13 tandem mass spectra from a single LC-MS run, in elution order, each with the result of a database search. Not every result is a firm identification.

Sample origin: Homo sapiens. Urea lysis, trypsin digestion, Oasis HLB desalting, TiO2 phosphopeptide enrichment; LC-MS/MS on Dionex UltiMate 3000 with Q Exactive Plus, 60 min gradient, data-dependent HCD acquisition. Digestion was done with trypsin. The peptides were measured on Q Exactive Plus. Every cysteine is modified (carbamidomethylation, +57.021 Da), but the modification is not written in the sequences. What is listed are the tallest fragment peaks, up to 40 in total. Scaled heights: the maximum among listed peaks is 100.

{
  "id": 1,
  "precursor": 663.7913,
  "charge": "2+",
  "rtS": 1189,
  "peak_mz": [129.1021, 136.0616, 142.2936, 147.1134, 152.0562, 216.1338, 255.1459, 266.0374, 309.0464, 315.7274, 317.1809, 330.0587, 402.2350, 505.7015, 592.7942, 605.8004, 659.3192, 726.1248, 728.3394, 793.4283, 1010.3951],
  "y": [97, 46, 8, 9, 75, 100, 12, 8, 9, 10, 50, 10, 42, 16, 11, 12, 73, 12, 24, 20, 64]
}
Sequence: SKTPSS(ph)PCPASK
Certainty: 90%
Other possibilities: SKTPS(ph)SPCPASK (prob. 5%)
These differ only in where the modification sits.
Theoretical neutral mass: 1325.5687 Da
Share of listed intensity explained: 67%
Protein's organism: Homo sapiens
Fragment matches (best match): 129.10 is y1-H2O, 147.11 is y1, 216.13 is b2, 317.18 is b3, 402.24 is y4, 505.70 is y9++, 659.32 is y6, 728.34 is y7-H3PO4, 1010.40 is y9

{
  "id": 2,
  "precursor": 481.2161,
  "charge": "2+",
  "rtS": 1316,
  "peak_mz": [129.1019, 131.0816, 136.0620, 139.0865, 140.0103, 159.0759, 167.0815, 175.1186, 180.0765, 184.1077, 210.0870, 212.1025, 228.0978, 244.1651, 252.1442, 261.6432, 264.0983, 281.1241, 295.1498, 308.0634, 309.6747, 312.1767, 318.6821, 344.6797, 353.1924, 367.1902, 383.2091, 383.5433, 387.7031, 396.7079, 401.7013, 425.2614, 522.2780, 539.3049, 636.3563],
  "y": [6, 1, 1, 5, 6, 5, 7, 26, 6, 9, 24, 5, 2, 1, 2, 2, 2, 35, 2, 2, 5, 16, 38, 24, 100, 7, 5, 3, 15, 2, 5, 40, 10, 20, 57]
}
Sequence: ASS(ph)PNLHR
Certainty: 99%
Other possibilities: -
Theoretical neutral mass: 960.4178 Da
Share of listed intensity explained: 68%
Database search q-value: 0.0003
Protein's organism: Homo sapiens
Fragment matches: 131.08 is a2, 159.08 is b2, 175.12 is y1, 184.11 is internal-PN-CO, 212.10 is internal-PN, 228.10 is b3-H3PO4, 261.64 is y4-NH3++, 295.15 is y2-NH3, 308.06 is b3-H2O, 312.18 is y2, 318.68 is y5++, 353.19 is y6-H3PO4++, 396.71 is y7-H3PO4++, 425.26 is y3, 522.28 is y4-NH3, 539.30 is y4, 636.36 is y5

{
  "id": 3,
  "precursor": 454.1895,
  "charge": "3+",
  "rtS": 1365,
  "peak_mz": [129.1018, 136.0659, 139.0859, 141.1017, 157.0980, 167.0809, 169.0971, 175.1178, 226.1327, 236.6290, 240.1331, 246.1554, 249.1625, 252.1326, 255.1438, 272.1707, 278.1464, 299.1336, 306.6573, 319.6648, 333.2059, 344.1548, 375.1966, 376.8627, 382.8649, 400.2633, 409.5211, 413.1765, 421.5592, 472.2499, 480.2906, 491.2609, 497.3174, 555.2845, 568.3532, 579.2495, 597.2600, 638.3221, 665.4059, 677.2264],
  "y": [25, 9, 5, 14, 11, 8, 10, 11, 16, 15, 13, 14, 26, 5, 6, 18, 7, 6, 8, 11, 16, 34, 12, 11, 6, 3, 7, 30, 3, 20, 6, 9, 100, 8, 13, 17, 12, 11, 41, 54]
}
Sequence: EKT(ph)PATT(ph)PEAR
Certainty: 75%
Other possibilities: EKTPAT(ph)T(ph)PEAR (prob. 20%)
These differ only in where the modification sits.
Protein's organism: Homo sapiens
Fragment matches (best match): 175.12 is y1, 236.63 is y4++, 240.13 is b2-H2O, 246.16 is y2, 278.15 is y5-H3PO4++, 375.20 is y3, 413.18 is y7++, 472.25 is y4, 555.28 is y5-H3PO4

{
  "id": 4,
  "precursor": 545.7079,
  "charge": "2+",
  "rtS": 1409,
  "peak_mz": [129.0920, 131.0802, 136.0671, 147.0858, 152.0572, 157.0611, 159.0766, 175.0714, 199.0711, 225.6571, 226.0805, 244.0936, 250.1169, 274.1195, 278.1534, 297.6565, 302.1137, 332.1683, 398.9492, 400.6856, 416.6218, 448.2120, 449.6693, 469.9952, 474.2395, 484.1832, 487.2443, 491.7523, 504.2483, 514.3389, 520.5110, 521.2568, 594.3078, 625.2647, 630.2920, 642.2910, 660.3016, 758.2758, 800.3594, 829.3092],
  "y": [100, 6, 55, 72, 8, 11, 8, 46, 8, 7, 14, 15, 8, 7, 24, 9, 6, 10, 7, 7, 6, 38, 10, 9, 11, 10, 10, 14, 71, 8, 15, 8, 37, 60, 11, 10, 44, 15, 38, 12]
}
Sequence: SSSASS(ph)PEMK
Certainty: 75%
Other possibilities: SSSAS(ph)SPEMK (prob. 25%)
These differ only in where the modification sits.
Protein's organism: Homo sapiens
Fragment matches (best match): 157.06 is b2-H2O, 175.07 is b2, 244.09 is b3-H2O, 278.15 is y2, 449.67 is y8-H2O++, 504.25 is y4, 660.30 is y6-H3PO4, 758.28 is y6, 829.31 is y7

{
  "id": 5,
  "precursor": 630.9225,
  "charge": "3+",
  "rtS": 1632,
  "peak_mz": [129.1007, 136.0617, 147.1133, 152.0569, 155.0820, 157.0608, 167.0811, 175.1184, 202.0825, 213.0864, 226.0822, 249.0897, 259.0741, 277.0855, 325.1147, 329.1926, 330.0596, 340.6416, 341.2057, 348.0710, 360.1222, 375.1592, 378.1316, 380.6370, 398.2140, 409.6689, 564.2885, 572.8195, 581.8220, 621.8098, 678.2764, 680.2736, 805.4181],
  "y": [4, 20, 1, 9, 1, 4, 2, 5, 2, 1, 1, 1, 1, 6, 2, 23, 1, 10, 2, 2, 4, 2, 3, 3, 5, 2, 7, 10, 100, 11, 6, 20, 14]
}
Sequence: M(ox)ETVSNASSSSNPSS(ph)PGR
Certainty: 85%
Other possibilities: -
Theoretical neutral mass: 1889.7463 Da
Share of listed intensity explained: 30%
Protein's organism: Homo sapiens
Fragment matches: 175.12 is y1, 213.09 is b2-CH4SO, 249.09 is a2, 259.07 is b2-H2O, 277.09 is b2, 329.19 is y3, 340.64 is y6++, 360.12 is b3-H2O, 378.13 is b3, 398.21 is y4-H3PO4, 678.28 is b6, 680.27 is y6

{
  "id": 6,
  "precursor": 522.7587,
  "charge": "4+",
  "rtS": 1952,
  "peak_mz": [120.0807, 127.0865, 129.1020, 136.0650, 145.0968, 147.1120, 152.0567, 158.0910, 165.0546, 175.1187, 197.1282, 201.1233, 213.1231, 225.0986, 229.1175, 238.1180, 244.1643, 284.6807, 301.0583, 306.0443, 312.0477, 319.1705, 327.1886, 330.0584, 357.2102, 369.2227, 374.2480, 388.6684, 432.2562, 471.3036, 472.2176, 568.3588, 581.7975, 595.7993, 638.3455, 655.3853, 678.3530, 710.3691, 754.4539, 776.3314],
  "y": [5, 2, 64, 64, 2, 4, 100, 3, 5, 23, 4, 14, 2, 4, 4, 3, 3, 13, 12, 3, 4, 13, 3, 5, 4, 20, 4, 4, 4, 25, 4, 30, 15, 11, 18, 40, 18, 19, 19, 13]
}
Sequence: KVEVDGSLS(ph)DSHVSPPAKR
Certainty: 60%
Other possibilities: KVEVDGSLSDS(ph)HVSPPAKR (prob. 35%)
These differ only in where the modification sits.
Protein's organism: Homo sapiens
Fragment matches (best match): 158.09 is y1-NH3, 175.12 is y1, 284.68 is y5++, 357.21 is b3, 369.22 is y7-NH3++, 374.25 is y3, 471.30 is y4, 568.36 is y5, 581.80 is y11-H3PO4++, 638.35 is y12-H3PO4++, 655.39 is y6, 710.37 is y14-H3PO4++, 754.45 is y7

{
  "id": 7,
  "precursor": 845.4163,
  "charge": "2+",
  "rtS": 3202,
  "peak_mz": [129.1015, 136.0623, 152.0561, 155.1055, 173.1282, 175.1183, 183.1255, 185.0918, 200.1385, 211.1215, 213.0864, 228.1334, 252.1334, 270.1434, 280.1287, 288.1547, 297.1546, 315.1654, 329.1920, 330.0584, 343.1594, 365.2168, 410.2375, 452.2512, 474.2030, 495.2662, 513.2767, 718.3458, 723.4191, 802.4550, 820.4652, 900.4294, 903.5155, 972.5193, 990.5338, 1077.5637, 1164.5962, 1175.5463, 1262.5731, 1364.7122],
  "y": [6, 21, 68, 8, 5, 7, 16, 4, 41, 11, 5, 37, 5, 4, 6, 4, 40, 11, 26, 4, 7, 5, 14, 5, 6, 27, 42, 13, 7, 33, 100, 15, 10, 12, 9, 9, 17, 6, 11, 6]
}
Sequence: NLSLSSST(ph)PPLPSPGR
Certainty: 90%
Other possibilities: NLSLSSS(ph)TPPLPSPGR (prob. 5%)
These differ only in where the modification sits.
Theoretical neutral mass: 1688.8135 Da
Share of listed intensity explained: 67%
Protein's organism: Homo sapiens
Fragment matches (best match): 175.12 is y1, 185.09 is internal-PS, 200.14 is a2, 228.13 is b2, 270.14 is internal-SLS-H2O, 288.15 is internal-SLS, 297.15 is b3-H2O, 315.17 is b3, 329.19 is y3, 410.24 is b4-H2O, 452.25 is y9-H3PO4++, 495.27 is y5-H2O, 513.28 is y5, 723.42 is y7, 802.46 is y8-H2O, 820.47 is y8, 990.53 is y10-H3PO4, 1077.56 is y11-H3PO4, 1164.60 is y12-H3PO4, 1175.55 is y11, 1262.57 is y12, 1364.71 is y14-H3PO4

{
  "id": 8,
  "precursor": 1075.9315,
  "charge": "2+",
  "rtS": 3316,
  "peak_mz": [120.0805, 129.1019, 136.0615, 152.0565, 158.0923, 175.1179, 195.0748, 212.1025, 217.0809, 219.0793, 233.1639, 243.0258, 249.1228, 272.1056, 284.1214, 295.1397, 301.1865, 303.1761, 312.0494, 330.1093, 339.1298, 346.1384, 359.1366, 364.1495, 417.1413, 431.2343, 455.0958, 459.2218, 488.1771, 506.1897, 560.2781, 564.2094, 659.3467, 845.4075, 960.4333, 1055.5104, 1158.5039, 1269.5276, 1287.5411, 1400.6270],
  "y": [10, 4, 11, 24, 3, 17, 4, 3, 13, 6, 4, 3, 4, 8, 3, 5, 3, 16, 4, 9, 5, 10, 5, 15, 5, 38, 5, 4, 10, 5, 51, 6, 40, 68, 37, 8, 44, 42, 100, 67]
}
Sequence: ASMSEFLES(ph)EDGEVEQQR
Certainty: 99%
Other possibilities: -
Theoretical neutral mass: 2149.8511 Da
Share of listed intensity explained: 78%
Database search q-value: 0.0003
Protein's organism: Homo sapiens
Fragment matches: 120.08 is imm. F, 158.09 is y1-NH3, 175.12 is y1, 217.08 is internal-SE, 219.08 is internal-SM, 272.11 is b3-H2O, 303.18 is y2, 346.14 is internal-SEF-H2O, 359.14 is b4-H2O, 364.15 is internal-SEF, 431.23 is y3, 488.18 is b5-H2O, 506.19 is b5, 560.28 is y4, 659.35 is y5, 845.41 is y7, 960.43 is y8, 1158.50 is y10-H3PO4, 1287.54 is y11-H3PO4, 1400.63 is y12-H3PO4

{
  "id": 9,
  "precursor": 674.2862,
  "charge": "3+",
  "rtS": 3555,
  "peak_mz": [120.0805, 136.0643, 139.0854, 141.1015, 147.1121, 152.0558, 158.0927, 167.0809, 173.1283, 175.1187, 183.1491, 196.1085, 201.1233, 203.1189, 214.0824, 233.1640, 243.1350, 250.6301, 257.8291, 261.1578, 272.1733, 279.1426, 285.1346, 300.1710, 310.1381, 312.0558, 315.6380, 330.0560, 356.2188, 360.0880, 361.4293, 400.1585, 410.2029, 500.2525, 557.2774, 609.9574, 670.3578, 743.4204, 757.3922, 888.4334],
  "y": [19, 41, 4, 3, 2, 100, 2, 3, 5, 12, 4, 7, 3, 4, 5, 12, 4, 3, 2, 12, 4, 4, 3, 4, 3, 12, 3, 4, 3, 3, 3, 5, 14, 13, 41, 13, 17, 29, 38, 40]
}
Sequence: SGS(ph)LT(ph)PTESIMSLGTHSR
Certainty: 40%
Other possibilities: S(ph)GSLT(ph)PTESIMSLGTHSR (prob. 20%); SGS(ph)LTPTES(ph)IMSLGTHSR (prob. 10%); SGS(ph)LTPT(ph)ESIMSLGTHSR (prob. 5%)
These differ only in where the modification sits.
Fragment matches (best match): 158.09 is y1-NH3, 175.12 is y1, 214.08 is b3-H3PO4, 250.63 is y4++, 279.14 is y5++, 312.06 is b3, 500.25 is y4, 557.28 is y5, 670.36 is y6, 757.39 is y7, 888.43 is y8

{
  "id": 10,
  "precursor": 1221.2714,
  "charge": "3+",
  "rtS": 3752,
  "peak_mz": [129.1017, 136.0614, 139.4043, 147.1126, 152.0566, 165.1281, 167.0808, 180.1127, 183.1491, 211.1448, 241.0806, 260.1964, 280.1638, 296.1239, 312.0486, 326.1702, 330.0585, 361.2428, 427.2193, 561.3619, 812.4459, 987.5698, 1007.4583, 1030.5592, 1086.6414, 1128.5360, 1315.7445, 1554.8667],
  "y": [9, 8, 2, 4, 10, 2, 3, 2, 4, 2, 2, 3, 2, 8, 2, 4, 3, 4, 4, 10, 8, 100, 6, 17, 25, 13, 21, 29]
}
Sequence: TAS(ph)PLPLRPDAPVEKS(ph)PEETATQVPSLESLTLK
Certainty: 70%
Other possibilities: T(ph)ASPLPLRPDAPVEKS(ph)PEETATQVPSLESLTLK (prob. 15%); TAS(ph)PLPLRPDAPVEKSPEET(ph)ATQVPSLESLTLK (prob. 5%)
These differ only in where the modification sits.
Protein's organism: Homo sapiens
Fragment matches (best match): 129.10 is y1-H2O, 147.11 is y1, 183.15 is internal-PL-CO, 211.14 is internal-PL, 260.20 is y2, 326.17 is internal-PVE, 361.24 is y3, 427.22 is internal-PSLE, 561.36 is y5, 987.57 is y9, 1030.56 is b10-H3PO4, 1086.64 is y10, 1128.54 is b10, 1315.74 is y12, 1554.87 is b15-H3PO4

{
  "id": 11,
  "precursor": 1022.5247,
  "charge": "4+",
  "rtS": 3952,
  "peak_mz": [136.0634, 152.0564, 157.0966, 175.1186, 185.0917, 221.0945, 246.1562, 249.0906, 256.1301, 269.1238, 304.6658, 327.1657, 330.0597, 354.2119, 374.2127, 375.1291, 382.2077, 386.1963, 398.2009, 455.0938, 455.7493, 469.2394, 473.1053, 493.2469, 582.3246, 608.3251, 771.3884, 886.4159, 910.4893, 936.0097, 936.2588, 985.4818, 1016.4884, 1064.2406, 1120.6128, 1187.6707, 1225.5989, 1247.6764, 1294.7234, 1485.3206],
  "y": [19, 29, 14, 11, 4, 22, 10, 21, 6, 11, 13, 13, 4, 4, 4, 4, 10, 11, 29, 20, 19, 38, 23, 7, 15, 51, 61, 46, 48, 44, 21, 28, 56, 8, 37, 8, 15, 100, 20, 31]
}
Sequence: M(ox)TPGNLGIVFGPTLLRPRPTEATVSLS(ph)SLVDYPHQAR
Certainty: 15%
Other possibilities: M(ox)TPGNLGIVFGPTLLRPRPTEATVSLSS(ph)LVDYPHQAR (prob. 15%); M(ox)TPGNLGIVFGPTLLRPRPTEATVS(ph)LSSLVDYPHQAR (prob. 10%); M(ox)TPGNLGIVFGPTLLRPRPTEAT(ph)VSLSSLVDYPHQAR (prob. 5%)
These differ only in where the modification sits.
Fragment matches (best match): 175.12 is y1, 185.09 is b2-CH4SO, 221.09 is a2, 246.16 is y2, 249.09 is b2, 256.13 is internal-TPG, 269.12 is internal-PGN, 304.67 is y5++, 374.21 is y3, 382.21 is internal-PGNL, 386.20 is y6++, 493.25 is y8++, 608.33 is y5, 771.39 is y6, 886.42 is y7, 985.48 is y8

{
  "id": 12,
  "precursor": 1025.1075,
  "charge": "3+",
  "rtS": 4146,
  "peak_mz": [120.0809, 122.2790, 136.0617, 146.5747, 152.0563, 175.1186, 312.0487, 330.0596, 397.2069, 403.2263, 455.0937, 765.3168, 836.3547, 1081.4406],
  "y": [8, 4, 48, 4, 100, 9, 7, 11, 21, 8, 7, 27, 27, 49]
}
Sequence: HTSS(ph)TDGTITSSDPGLEILNMASCDLDR
Certainty: 10%
Other possibilities: HTS(ph)STDGTITSSDPGLEILNMASCDLDR (prob. 10%); HTSSTDGTITSS(ph)DPGLEILNMASCDLDR (prob. 10%); HTSSTDGTITS(ph)SDPGLEILNMASCDLDR (prob. 5%)
These differ only in where the modification sits.
Fragment matches (best match): 175.12 is y1, 397.21 is internal-PGLE, 403.23 is y3, 765.32 is y6, 836.35 is y7

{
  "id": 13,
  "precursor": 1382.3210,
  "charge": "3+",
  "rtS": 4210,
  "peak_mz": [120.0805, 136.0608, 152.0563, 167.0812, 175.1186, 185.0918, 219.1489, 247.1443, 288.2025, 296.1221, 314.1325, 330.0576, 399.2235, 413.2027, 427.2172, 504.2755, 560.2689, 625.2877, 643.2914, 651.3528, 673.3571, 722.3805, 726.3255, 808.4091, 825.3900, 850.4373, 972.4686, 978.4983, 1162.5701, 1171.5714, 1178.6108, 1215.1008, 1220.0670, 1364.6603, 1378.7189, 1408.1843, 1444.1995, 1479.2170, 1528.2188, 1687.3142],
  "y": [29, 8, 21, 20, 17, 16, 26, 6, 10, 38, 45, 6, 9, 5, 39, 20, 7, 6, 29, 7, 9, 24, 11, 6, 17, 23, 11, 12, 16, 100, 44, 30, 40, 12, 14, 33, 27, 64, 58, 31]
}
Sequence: VFPSEITDTVAASTAQSPGMNLSHSAS(ph)SLSLQQAFSELR
Certainty: 35%
Other possibilities: VFPSEITDTVAASTAQSPGMNLSHS(ph)ASSLSLQQAFSELR (prob. 30%); VFPSEITDTVAASTAQSPGMNLS(ph)HSASSLSLQQAFSELR (prob. 15%)
These differ only in where the modification sits.
Protein's organism: Homo sapiens
Fragment matches (best match): 120.08 is imm. F, 167.08 is internal-PS-H2O, 175.12 is y1, 185.09 is internal-PS, 219.15 is a2, 247.14 is b2, 288.20 is y2, 296.12 is internal-PSE-H2O, 314.13 is internal-PSE, 427.22 is internal-PSEI, 504.28 is y4, 560.27 is b5, 643.29 is internal-PSEITD, 673.36 is b6, 722.38 is y6, 850.44 is y7, 972.47 is b9-H2O, 978.50 is y8, 1171.57 is y22-H3PO4++, 1178.61 is y10, 1215.10 is y23-H3PO4++, 1378.72 is y12, 1444.20 is y28-H3PO4++